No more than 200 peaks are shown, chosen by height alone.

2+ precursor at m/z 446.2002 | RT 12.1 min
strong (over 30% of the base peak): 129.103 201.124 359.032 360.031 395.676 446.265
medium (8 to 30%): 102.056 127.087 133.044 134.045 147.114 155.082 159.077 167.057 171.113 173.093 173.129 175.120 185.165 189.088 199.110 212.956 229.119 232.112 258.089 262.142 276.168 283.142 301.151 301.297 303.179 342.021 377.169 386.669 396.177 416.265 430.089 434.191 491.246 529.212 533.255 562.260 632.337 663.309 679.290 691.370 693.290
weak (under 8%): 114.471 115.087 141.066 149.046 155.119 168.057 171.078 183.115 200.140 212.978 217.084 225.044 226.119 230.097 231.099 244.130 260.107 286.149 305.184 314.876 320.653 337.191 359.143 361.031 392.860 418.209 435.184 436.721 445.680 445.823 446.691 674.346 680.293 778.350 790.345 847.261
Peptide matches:
1) TPC(+57.02)VGDKD - 99%
Chemical formula: C35H58N10O15S
Error: +6.1 ppm
Cleavages seen: 7 of 7
Protein match: Aggrecan core protein (ACAN, P16112)
Residues: 543-550
Neutral mass: 890.386 Da
Peptide ends: one end was not made by the enzyme
Labelled peaks: y7++ 395.676, a2+ 171.113, Imm-C(cam) 133.044, y4+ 434.191, y7++ isotope 396.177, y2+ 262.142, y6+ 693.290, y7-H2O++ 386.669, int(PC(+57.02)VGD) 529.212, y5+ 533.255, b2+ 199.110, int(GDK) 301.151, y3+ 377.169, y1+ 134.045, y7+ 790.345, y2-H2O+ 244.130, b3+ 359.143

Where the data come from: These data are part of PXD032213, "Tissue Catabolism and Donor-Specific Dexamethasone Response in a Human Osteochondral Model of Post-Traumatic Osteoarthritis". The sample was taken from Homo sapiens. Cleavage enzyme: trypsin. The instrument in this experiment was Q Exactive HF-X; ions were fragmented by HCD.